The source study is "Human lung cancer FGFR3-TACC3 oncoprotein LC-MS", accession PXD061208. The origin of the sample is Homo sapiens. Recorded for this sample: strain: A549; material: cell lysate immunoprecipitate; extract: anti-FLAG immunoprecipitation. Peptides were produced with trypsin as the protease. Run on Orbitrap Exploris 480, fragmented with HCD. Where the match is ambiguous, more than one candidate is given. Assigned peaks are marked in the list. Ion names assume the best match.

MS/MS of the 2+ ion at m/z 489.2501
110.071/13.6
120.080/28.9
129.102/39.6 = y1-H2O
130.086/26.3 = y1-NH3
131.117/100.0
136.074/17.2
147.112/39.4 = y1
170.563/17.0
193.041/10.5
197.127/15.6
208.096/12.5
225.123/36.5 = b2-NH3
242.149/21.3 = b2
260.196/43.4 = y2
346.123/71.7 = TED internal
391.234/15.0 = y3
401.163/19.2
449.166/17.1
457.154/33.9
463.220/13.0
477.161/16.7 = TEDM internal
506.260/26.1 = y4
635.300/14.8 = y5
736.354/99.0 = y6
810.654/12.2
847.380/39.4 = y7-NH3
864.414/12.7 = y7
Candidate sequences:
1. LQTEDMLK - very high
Mods: none | Molecular formula: C41H72N10O15S | Calculated monoisotopic mass: 976.4899 Da | Bond coverage: 7 of 7 | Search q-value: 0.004 | Organism: Homo sapiens | Specificity: one end was not made by the enzyme | Residues the ladder does not order: none